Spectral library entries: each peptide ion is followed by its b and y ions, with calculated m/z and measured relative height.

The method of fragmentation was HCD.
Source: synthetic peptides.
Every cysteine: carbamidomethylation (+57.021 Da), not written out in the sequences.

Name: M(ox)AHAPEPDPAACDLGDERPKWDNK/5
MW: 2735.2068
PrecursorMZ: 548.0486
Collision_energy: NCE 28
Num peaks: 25
131.08 20 y2²⁺
147.11 35 y1
261.16 70 y2
315.18 8 y7³⁺
327.14 19 b6²⁺
356.14 21 b3
375.67 12 b7²⁺
376.18 10 y3
427.18 48 b4
433.18 26 b8²⁺
453.23 15 y11³⁺
481.71 18 b9²⁺
517.22 12 b10²⁺
536.78 64 y8²⁺
552.74 14 b11²⁺
622.80 89 y10²⁺
624.63 97 y16³⁺
653.27 100 b6
679.35 44 y11²⁺
736.86 55 y12²⁺
816.88 21 y13²⁺
852.39 36 y14²⁺
865.35 32 b8
887.91 17 y15²⁺
936.44 14 y16²⁺

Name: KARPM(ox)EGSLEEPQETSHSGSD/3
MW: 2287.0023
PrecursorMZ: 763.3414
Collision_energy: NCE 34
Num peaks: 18
134.04 19 y1
221.08 21 y2
356.24 17 b3
437.22 24 b8²⁺
493.76 22 b9²⁺
502.19 38 y5
522.72 99 y10²⁺
558.28 32 b10²⁺
589.22 25 y6
622.80 38 b11²⁺
690.27 34 y7
819.31 41 y8
873.42 23 b8
947.37 23 y9
986.51 24 b9
1044.42 100 y10
1115.55 23 b10
1244.59 26 b11

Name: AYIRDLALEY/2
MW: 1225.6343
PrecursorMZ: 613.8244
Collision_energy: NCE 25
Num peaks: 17
182.08 39 y1
235.11 5 b2
311.12 14 y2
366.71 1 b6²⁺
402.22 5 b7²⁺
424.21 5 y3
458.77 5 b8²⁺
495.24 2 y4
504.29 2 b4
523.29 7 b9²⁺
619.32 2 b5
732.40 12 b6
803.44 53 b7
879.46 4 y7
916.53 100 b8
992.54 5 y8
1045.57 66 b9

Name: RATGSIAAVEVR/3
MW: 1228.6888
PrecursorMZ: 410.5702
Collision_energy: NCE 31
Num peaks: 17
175.12 31 y1
251.65 6 y4²⁺
274.19 47 y2
287.17 2 y5²⁺
293.67 2 b6²⁺
329.19 5 b7²⁺
329.19 5 b3
386.21 10 b4
403.23 53 y3
473.25 100 b5
502.30 65 y4
573.34 85 y5
586.33 75 b6
644.37 59 y6
657.37 32 b7
728.40 13 b8
757.46 1 y7

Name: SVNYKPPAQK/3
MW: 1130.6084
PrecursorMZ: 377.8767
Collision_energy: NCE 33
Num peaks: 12
147.11 30 y1
187.11 14 b2
270.66 4 y5²⁺
275.17 5 y2
301.15 3 b3
334.71 3 y6²⁺
346.21 4 y3
443.26 26 y4
473.26 3 y8²⁺
540.31 100 y5
668.41 14 y6
831.47 3 y7

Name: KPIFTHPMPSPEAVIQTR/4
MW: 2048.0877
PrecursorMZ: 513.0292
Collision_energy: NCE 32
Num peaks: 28
175.12 9 y1
202.62 1 y3²⁺
226.15 3 b2
259.16 9 y4²⁺
276.17 11 y2
308.69 3 y5²⁺
339.24 3 b3
362.71 3 b6²⁺
404.23 61 y3
411.24 1 b7²⁺
457.26 3 y8²⁺
476.76 13 b8²⁺
486.31 1 b4
517.31 100 y4
568.80 44 b10²⁺
587.36 1 b5
616.38 29 y5
681.85 41 b12²⁺
687.41 24 y6
717.37 37 b13²⁺
724.41 13 b6
766.90 5 b14²⁺
816.46 3 y7
823.44 1 b15²⁺
912.48 4 y16²⁺
913.51 1 y8
952.51 16 b8
1136.59 5 b10

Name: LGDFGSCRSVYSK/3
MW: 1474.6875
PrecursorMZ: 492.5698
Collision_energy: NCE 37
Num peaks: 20
147.11 67 y1
171.11 39 b2
199.11 10 y3²⁺
234.14 100 y2
286.14 22 b3
397.21 35 y3
433.21 1 b4
450.22 3 y7²⁺
493.74 9 y8²⁺
496.28 3 y4
522.25 33 y9²⁺
583.31 6 y5
595.78 52 y10²⁺
653.30 11 y11²⁺
681.81 28 y12²⁺
739.41 4 y6
899.44 10 y7
986.47 13 y8
1043.49 44 y9
1190.56 7 y10

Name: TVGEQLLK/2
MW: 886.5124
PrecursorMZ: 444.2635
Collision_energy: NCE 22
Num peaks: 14
147.11 2 y1
201.12 32 b2
258.14 1 b3
260.20 1 y2
344.21 1 y6²⁺
373.28 1 y3
393.74 4 y7²⁺
501.34 2 y4
515.25 1 b5
628.33 1 b6
630.38 2 y5
687.40 100 y6
741.41 1 b7
786.47 3 y7

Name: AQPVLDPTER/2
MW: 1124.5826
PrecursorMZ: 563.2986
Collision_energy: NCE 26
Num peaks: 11
175.12 1 y1
200.10 33 b2
297.16 1 b3
396.22 1 b4
463.75 100 y8²⁺
502.26 19 y4
509.31 1 b5
617.29 8 y5
730.37 24 y6
829.44 5 y7
926.49 84 y8

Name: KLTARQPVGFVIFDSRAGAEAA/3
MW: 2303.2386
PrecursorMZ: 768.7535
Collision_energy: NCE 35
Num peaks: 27
161.09 27 y2
242.19 12 b2
349.72 7 b6²⁺
398.25 4 b7²⁺
447.78 14 b8²⁺
476.29 16 b9²⁺
549.82 61 b10²⁺
570.37 8 b5
599.36 38 b11²⁺
645.33 4 y7
655.90 7 b12²⁺
698.43 12 b6
732.36 100 y8
847.39 44 y9
894.55 5 b8
951.57 15 b9
972.54 6 b18²⁺
981.51 5 y19²⁺
994.46 73 y10
1032.04 26 y20²⁺
1072.58 16 b20²⁺
1088.58 16 y21²⁺
1098.64 21 b10
1107.54 45 y11
1197.71 13 b11
1206.61 12 y12
1410.70 6 y14

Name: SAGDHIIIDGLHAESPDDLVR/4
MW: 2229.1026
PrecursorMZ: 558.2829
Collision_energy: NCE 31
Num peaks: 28
159.08 40 b2
175.12 21 y1
274.19 28 y2
291.14 4 b6²⁺
357.69 21 y6²⁺
387.27 23 y3
468.18 20 b5
501.25 34 y9²⁺
502.30 42 y4
569.78 28 y10²⁺
581.27 23 b6
615.32 32 b12²⁺
617.33 34 y5
634.00 22 y17³⁺
654.83 26 y12²⁺
691.35 95 y19³⁺
694.35 25 b7
712.34 37 y13²⁺
714.38 28 y6
715.03 47 y20³⁺
715.36 100 b14²⁺
758.87 32 b15²⁺
768.89 47 y14²⁺
801.41 21 y7
825.43 56 y15²⁺
881.97 18 y16²⁺
930.45 23 y8
1001.49 37 y9